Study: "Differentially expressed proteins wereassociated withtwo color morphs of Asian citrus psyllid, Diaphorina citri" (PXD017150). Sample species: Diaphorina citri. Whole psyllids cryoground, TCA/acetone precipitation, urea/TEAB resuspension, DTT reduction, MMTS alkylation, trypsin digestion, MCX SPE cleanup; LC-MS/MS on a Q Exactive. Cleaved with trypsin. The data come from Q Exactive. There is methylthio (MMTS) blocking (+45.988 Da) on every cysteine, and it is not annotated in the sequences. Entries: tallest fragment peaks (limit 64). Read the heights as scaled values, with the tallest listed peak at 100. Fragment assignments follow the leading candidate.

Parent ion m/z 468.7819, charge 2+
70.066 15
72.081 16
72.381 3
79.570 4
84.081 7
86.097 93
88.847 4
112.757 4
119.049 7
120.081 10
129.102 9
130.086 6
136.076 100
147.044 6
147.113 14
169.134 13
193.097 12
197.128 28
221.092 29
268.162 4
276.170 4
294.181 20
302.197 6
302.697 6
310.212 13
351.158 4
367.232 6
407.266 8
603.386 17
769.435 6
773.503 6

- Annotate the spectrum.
  * 147.113 = y1 +K
* 294.181 = y2 +F
* 407.266 = y3 +I
* 603.386 = y5 +PV
* 302.197 = y5^2
* 221.092 = b2 +YG
* 129.102 = y1-18
* 130.086 = y1-17
* 276.170 = y2-18
* 193.097 = a2
* 169.134 = internal-PV-28
* 197.128 = internal-PV
* 310.212 = internal-LPV
* 367.232 = internal-GLPV
* 70.066 = imm. P
* 72.081 = imm. V
* 84.081 = imm. K-17
* 86.097 = imm. L/I
* 120.081 = imm. F
* 136.076 = imm. Y

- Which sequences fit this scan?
  YGLPVIFK [0.99]

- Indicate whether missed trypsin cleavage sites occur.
  None present.